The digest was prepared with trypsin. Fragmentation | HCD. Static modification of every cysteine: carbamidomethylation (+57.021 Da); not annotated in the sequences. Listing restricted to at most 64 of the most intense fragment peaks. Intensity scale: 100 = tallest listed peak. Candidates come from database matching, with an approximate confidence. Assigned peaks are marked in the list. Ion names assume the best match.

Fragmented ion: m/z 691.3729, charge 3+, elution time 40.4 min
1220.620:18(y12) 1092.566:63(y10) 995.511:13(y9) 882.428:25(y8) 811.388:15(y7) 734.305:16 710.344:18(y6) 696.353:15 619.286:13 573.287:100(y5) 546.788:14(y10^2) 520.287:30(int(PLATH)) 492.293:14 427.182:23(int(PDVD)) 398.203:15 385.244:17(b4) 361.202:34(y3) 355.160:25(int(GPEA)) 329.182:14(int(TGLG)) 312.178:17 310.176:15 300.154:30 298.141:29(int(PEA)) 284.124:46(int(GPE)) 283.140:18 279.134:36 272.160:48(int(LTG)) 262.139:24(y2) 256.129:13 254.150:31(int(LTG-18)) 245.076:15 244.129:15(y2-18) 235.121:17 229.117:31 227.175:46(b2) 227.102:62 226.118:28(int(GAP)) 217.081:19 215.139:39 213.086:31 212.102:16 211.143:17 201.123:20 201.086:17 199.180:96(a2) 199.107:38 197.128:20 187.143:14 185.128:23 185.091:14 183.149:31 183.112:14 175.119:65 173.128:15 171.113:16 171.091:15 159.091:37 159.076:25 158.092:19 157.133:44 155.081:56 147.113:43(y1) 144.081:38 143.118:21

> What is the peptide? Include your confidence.
ILTGLGPEAGAPLATHPDVDK - confident, 99%

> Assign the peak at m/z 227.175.
For m/z 227.175, the assignment is b2: the first 2 residues (IL), charge 1+.